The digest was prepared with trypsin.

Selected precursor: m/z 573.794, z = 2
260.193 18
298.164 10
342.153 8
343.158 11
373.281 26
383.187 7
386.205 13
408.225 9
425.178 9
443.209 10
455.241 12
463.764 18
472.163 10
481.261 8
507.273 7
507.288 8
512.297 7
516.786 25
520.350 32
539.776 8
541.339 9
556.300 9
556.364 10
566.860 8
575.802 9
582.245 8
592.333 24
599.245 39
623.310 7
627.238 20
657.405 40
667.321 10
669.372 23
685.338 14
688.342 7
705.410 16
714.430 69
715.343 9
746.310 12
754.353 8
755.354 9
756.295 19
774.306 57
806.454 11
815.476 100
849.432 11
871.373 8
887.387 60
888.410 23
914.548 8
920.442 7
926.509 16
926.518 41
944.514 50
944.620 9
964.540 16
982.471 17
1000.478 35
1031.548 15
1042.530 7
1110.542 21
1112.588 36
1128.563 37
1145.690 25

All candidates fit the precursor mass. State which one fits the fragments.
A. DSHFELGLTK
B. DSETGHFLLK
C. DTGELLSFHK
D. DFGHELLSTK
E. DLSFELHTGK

It is B, DSETGHFLLK. Compare the matched b and y ions: 3 for A, 12 for B, 2 for C, 2 for D and 2 for E.

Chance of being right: 99%
Assigned peaks: y_7 at 815.476; y_6 at 714.430; b_8 at 887.387; b_7 at 774.306; y_8 at 944.514; y_5 at 657.405; a_6 at 599.245; b_9 at 1000.478; y_4 at 520.350; y_3 at 373.281; b_6 at 627.238; b_7-H2O at 756.295; y_8-H2O++ at 463.764; y_2 at 260.193; b_9-H2O at 982.471; y_8-H2O at 926.509; y_9 at 1031.548; a_7 at 746.310; internal GHFL at 455.241; b_5-H2O at 472.163; internal ETGH at 425.178; internal GHF at 342.153; y_9-H2O++ at 507.273